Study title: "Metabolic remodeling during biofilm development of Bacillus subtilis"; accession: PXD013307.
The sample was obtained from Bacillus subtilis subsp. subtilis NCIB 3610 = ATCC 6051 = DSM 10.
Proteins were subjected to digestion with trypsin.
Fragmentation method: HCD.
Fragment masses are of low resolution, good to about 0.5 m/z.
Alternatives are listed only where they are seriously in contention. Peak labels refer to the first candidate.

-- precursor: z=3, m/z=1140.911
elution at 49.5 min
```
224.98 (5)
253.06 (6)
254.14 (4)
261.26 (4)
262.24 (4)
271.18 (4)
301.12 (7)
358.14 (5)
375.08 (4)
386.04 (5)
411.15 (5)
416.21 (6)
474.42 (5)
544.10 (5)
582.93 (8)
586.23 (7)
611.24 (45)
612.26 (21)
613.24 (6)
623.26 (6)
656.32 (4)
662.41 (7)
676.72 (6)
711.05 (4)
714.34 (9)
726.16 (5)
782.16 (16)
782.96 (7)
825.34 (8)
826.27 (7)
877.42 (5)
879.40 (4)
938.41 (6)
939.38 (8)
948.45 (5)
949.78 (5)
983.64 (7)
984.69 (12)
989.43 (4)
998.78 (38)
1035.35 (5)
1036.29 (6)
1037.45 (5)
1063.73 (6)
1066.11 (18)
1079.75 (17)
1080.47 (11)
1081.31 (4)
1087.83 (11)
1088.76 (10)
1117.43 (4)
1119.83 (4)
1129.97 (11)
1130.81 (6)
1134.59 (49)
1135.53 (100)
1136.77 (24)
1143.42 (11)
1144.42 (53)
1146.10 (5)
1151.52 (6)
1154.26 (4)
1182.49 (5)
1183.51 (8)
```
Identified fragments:
253.06	b2-H2O
271.18	b2
375.08	y3
386.04	b3
586.23	b5
611.24	y5
612.26	y5+i
714.34	b6
726.16	y6
782.16	y13²⁺ or b15-NH3²⁺
825.34	y7
877.42	b7
938.41	y8
948.45	b8
998.78	y17²⁺
1035.35	b9
1079.75	b19²⁺
1134.59	y10
1143.42	b20²⁺
1182.49	b10
Sequence: NRDTVQYASFLGAGVYDHYQPVIVDHVISR at M+1 (prob. 0.90)
Formula: C154H231N43O46; Monoisotopic mass: 3418.7058 Da; Intensity explained: 38%; Cleavages seen: 16 of 29; Protein: Probable glycine dehydrogenase (decarboxylating) subunit 1 (gcvPA, P54376); Position in protein: 64-93; Organism: Bacillus subtilis; Measured neutral mass: 3419.711 Da (M+1 peak); Stretches of unproven order: N1-R2, T4-V5, L11-A13, G14-Y19, P21-V22, H26-V27, I28-R30